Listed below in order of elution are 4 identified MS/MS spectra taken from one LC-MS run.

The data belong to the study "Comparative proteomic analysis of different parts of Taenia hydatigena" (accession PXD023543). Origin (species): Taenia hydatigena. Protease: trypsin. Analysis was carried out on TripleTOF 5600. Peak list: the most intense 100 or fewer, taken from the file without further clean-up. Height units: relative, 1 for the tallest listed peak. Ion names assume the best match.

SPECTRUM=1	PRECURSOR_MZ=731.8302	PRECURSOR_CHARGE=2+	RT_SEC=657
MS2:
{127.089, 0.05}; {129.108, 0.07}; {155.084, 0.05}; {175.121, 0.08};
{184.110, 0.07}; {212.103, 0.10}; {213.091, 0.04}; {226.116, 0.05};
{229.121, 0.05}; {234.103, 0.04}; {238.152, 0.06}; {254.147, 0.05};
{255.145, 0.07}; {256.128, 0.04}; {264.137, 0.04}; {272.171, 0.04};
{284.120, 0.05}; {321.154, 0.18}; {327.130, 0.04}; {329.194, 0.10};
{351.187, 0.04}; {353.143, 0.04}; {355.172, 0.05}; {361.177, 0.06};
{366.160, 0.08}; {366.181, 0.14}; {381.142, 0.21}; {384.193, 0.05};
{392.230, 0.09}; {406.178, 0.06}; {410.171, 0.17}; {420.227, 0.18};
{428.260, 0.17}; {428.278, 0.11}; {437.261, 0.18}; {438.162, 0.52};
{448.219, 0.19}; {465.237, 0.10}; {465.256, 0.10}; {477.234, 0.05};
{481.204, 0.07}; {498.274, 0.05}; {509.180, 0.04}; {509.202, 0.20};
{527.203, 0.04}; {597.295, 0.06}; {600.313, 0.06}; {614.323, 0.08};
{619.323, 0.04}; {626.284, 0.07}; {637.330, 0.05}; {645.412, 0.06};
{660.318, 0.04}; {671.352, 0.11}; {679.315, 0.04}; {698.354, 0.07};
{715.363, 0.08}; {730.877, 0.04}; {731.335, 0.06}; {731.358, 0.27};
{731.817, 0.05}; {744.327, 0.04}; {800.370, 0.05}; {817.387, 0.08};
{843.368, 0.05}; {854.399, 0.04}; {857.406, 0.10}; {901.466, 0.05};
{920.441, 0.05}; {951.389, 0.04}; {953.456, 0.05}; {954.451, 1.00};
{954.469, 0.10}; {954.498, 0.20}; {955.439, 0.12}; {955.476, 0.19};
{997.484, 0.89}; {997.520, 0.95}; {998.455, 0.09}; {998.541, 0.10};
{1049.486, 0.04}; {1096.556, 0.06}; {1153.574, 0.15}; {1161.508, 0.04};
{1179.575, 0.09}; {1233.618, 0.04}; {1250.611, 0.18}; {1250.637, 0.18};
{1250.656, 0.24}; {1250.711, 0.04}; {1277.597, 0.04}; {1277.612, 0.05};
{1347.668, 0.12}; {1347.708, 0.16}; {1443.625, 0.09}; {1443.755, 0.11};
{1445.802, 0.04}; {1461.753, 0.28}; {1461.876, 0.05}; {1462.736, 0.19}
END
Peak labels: 175.12 [y1]; 272.17 [y2]; 329.19 [y3]; 428.26 [y4]; 600.31 [y6]; 671.35 [y7]; 857.41 [y9]; 954.47 [y10]; 1179.58 [y13]; 381.14 [b4]; 438.16 [b5]; 509.20 [b6]; 255.15 [y2-NH3]; 1277.60 [y14-NH3]; 410.17 [a5]; 481.20 [a6]
Top hit: [Gln->pyro-Glu]-QGDPGAPGEAGDVGPR (prob. 99%)
Calculated monoisotopic mass: 1461.6484 Da
Mass error: -1.8 ppm
Matched intensity: 18%
Bond coverage: 11 of 15
Residues whose order the peaks leave open: Q1-D3, G8-E9, G11-D12

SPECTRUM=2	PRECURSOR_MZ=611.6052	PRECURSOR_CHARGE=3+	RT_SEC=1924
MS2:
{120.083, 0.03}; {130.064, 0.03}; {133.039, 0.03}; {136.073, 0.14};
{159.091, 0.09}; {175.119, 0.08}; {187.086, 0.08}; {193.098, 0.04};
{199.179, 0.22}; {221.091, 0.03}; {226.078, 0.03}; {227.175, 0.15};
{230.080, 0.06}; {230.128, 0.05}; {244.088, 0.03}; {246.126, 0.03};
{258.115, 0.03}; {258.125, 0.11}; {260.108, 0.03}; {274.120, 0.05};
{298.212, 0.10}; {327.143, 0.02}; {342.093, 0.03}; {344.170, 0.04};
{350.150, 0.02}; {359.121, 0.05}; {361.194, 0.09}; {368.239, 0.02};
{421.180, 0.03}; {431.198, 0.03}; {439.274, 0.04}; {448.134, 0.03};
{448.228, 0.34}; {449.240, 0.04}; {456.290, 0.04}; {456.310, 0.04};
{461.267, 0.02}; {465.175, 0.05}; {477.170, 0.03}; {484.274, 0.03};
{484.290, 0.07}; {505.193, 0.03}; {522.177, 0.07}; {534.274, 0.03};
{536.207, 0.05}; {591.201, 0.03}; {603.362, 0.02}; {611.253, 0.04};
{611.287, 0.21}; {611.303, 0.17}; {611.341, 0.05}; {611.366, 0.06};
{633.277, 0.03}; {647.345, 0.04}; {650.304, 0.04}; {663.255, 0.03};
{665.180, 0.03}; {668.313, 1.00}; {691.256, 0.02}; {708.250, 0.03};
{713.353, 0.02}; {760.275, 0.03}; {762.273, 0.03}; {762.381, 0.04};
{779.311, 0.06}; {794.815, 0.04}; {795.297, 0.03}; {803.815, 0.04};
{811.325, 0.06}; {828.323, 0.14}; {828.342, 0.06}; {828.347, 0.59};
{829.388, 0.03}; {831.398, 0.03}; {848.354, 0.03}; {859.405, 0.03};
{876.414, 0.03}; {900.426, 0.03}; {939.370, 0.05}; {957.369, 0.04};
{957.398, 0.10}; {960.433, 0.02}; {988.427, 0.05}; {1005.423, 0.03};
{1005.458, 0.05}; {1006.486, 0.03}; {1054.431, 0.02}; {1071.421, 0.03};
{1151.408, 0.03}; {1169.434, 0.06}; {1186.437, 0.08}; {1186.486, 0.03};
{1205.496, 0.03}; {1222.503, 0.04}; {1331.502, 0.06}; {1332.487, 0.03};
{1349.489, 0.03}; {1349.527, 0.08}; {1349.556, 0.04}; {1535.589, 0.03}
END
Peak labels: 175.12 [y1]; 361.19 [y2]; 448.23 [y3]; 668.31 [y5]; 828.35 [y6]; 957.40 [y7]; 1071.42 [y8]; 536.21 [y8++]; 1186.44 [y9]; 1349.53 [y10]; 1535.59 [y11]; 803.82 [y12++]; 227.18 [b2]; 298.21 [b3]; 484.29 [b4]; 647.35 [b5]; 762.38 [b6]; 876.41 [b7]; 1005.46 [b8]; 1222.50 [b10]; 344.17 [y2-NH3]; 431.20 [y3-NH3]; 650.30 [y5-H2O]; 811.33 [y6-NH3]; 939.37 [y7-H2O]; 1169.43 [y9-NH3]; 1331.50 [y10-H2O]; 1332.49 [y10-NH3]; 794.82 [y12-H2O++]; 795.30 [y12-NH3++]; 859.41 [b7-NH3]; 988.43 [b8-NH3]; 1205.50 [b10-NH3]; 199.18 [a2]; 193.10 [internal GY-CO]; 221.09 [internal GY]; 230.13 [internal AW-CO]; 258.13 [internal AW]; 274.12 [internal SW]; 350.15 [internal WY]; 359.12 [internal DNE]; 465.18 [internal WYD]; 522.18 [internal YDNE]; 136.07 [Imm-Y]; 159.09 [Imm-W]
Top hit: LIAWYDNEC[Carbamidomethyl]GYSWR (prob. 99%)
Calculated monoisotopic mass: 1831.7988 Da
Mass error: -2.7 ppm
Matched intensity: 67%
Bond coverage: 12 of 13
Residues whose order the peaks leave open: none

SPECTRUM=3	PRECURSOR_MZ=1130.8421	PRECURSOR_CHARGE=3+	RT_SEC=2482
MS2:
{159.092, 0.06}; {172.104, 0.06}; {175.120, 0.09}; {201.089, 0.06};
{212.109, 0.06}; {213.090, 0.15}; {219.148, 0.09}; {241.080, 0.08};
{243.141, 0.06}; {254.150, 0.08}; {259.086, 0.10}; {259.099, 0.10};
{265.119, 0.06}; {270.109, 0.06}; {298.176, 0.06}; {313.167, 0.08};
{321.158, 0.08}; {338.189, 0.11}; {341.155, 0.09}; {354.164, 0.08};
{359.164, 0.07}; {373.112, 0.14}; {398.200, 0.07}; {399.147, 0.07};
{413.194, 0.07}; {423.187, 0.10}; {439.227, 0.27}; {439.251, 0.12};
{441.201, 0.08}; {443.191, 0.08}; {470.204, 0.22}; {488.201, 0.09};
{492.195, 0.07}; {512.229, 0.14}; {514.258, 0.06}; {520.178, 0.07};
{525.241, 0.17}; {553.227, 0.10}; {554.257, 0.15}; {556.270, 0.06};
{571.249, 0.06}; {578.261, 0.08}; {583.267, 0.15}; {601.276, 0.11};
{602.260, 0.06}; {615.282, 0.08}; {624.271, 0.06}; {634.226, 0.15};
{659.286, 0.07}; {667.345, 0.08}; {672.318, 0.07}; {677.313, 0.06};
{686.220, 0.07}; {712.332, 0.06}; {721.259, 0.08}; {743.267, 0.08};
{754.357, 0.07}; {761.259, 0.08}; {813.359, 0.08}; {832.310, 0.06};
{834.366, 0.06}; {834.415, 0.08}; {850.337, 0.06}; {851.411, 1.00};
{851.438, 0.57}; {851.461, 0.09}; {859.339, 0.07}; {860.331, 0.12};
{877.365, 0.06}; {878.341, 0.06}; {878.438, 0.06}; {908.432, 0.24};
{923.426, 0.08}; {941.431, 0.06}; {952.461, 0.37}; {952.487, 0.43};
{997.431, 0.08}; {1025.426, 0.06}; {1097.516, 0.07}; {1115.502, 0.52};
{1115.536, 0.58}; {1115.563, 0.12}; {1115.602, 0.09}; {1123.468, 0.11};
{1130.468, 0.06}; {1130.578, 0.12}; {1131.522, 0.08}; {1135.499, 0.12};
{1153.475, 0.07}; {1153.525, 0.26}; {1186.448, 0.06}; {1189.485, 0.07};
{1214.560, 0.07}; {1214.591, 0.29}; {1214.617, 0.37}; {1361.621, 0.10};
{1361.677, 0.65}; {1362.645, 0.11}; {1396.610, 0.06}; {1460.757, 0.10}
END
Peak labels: 175.12 [y1]; 338.19 [y2]; 439.23 [y3]; 554.26 [y4]; 667.35 [y5]; 851.44 [y7]; 952.46 [y8]; 1115.54 [y9]; 1214.62 [y10]; 1361.68 [y11]; 1460.76 [y12]; 601.28 [b6]; 813.36 [b8]; 1153.53 [b11]; 321.16 [y2-NH3]; 834.42 [y7-NH3]; 1097.52 [y9-H2O]; 851.41 [y15-NH3++]; 241.08 [b2-H2O]; 354.16 [b3-H2O]; 441.20 [b4-H2O]; 512.23 [b5-H2O]; 583.27 [b6-H2O]; 1135.50 [b11-H2O]; 213.09 [internal PD]; 265.12 [internal YT]; 270.11 [internal DPG]; 298.18 [internal PSL]; 677.31 [internal PSLDTY]; 721.26 [internal PDC[Carbamidomethyl]FNS]; 159.09 [Imm-W]
Top hit: EELSAAPDPGWPDC[Carbamidomethyl]FNSGVFVYTPSLDTYR (prob. 90%)
Calculated monoisotopic mass: 3389.5187 Da
Mass error: -4.2 ppm
Matched intensity: 47%
Bond coverage: 14 of 29
Residues whose order the peaks leave open: E1-A6, P7-D8, P9-W11, P12-G18, P24-S25

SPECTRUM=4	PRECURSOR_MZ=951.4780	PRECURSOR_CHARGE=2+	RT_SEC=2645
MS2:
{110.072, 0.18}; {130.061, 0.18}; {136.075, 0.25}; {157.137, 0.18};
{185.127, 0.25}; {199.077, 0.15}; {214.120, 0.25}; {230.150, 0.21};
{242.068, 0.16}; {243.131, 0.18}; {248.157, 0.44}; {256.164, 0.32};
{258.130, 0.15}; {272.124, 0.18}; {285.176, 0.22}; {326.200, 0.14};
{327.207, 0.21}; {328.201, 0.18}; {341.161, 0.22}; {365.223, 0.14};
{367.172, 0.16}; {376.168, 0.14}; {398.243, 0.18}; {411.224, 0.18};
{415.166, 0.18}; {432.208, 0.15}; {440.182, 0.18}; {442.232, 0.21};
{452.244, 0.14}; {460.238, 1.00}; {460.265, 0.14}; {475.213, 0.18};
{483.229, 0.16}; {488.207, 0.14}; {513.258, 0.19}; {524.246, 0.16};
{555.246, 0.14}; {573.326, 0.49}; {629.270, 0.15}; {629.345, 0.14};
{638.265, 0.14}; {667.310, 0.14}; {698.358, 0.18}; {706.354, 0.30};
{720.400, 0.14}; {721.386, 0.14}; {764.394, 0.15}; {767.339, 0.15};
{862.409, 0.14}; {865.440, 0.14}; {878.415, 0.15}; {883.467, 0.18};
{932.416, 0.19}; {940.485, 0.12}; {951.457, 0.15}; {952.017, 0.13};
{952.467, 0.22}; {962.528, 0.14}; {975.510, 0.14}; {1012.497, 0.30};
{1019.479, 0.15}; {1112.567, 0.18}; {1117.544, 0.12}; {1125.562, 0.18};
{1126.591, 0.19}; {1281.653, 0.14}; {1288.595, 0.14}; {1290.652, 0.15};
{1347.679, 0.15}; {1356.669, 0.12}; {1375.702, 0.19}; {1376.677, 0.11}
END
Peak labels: 248.16 [y2]; 460.24 [y4]; 573.33 [y5]; 720.40 [y6]; 883.47 [y7]; 1012.50 [y8]; 1125.56 [y9]; 1375.70 [y11]; 185.13 [b2]; 256.16 [b3]; 327.21 [b4]; 398.24 [b5]; 230.15 [y2-H2O]; 442.23 [y4-H2O]; 865.44 [y7-H2O]; 214.12 [internal AAA]; 272.12 [internal AAE]; 440.18 [internal EYF]; 136.08 [Imm-Y]
Top hit: ALAAAESYLEYFLPDTK (prob. 99%)
Calculated monoisotopic mass: 1900.9458 Da
Mass error: -2.3 ppm
Matched intensity: 38%
Bond coverage: 12 of 16
Residues whose order the peaks leave open: A1-L2, S7-Y8, P14-D15, T16-K17